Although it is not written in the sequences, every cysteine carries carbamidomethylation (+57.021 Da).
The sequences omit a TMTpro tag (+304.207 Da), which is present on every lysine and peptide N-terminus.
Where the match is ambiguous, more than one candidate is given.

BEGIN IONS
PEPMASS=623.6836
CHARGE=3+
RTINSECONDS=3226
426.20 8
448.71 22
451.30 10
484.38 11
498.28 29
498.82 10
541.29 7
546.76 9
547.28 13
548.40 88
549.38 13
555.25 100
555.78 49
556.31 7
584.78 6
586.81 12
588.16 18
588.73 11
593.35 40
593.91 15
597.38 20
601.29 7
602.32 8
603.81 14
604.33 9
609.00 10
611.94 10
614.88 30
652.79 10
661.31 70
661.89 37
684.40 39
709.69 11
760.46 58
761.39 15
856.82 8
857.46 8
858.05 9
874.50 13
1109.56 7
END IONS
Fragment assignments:
- y1+, 451.30
- y2+, 548.40
- y4+, 760.46
- y5+, 874.50
- y8++, 593.35
- b2+, 547.28
- b3+, 684.40
- b5++, 448.71
- b6++, 498.28
- b7+, 1109.56
- b7++, 555.25
- b8++, 603.81
- b9++, 661.31
- y5-NH3+, 857.46
- b7-NH3++ or b7-H2O++, 546.76
- y2+ iso1, 549.38
- y4+ iso1, 761.39
Best match: ELHPDVNPDPK
Confidence in the match: 0.99
Chemical formula: C71[13C]14H135N17[15N]4O25
Error: +0.0 ppm
From protein: Chaperone protein DnaJ (dnaJ, A0ABY3WR11)
Species: Streptomyces formicae
Neutral mass: 1868.029 Da

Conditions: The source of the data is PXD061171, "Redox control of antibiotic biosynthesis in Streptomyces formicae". The sample derives from Streptomyces formicae. The sample: material: whole-cell biomass; medium: SFM agar; time: 5 days growth. Digestion: trypsin. Instrument: Orbitrap Eclipse (fragmentation by CID). Fragments were measured at unit resolution, so match them within 0.5 m/z.